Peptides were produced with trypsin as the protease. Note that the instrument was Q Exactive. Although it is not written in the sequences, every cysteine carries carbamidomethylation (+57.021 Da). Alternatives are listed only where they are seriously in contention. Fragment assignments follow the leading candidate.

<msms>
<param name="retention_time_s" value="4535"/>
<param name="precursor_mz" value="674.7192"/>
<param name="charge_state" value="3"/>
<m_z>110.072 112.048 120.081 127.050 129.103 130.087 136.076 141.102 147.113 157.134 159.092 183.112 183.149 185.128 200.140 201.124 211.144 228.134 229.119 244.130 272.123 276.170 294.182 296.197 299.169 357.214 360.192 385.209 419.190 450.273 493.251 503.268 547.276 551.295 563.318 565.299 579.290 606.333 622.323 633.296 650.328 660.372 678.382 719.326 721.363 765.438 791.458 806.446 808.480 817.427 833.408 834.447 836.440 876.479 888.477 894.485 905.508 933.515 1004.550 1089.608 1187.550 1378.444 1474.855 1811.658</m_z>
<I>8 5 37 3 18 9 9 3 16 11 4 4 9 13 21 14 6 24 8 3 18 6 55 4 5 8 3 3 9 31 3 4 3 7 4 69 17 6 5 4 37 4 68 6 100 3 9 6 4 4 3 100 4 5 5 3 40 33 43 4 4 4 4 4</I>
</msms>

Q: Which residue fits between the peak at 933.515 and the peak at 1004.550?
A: Peak-to-peak difference 71.035; matches alanine (A), residue mass 71.037.

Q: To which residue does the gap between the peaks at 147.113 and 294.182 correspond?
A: The gap comes to 147.069. The residue that fits is phenylalanine (F), residue mass 147.068.

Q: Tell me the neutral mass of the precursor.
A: A neutral mass of 2021.136 Da follows from (m/z − 1.00728) × 3.

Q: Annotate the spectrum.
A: 147.11 y1 +K; 294.18 y2 +F; 450.27 y4 +GV; 565.30 y5 +N[+0.9840]; 678.38 y6 +L; 791.46 y7 +I; 905.51 y8 +N; 229.12 b2 +DI; 579.29 b5 +VNH; 650.33 b6 +A; 721.36 b7 +A; 834.45 b8 +L; 933.52 b9 +V; 1004.55 b10 +A; 129.10 y1-H2O; 130.09 y1-NH3; 276.17 y2-H2O; 888.48 y8-NH3; 633.30 b6-NH3; 817.43 b8-NH3; 806.45 b16-H2O²⁺; 201.12 a2; 551.30 a5; 157.13 int(AL-CO); 185.13 int(AL); 200.14 int(LN-CO); 228.13 int(LN); 272.12 int(N[+0.9840]GV); 299.17 int(ALN); 385.21 int(LN[+0.9840]GV); 419.19 int(N[+0.9840]GVF); 110.07 immonium H; 120.08 immonium F

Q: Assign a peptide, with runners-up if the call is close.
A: DIVNHAALVALNILN[+0.9840]GVFK
Estimated confidence: almost certain, 99%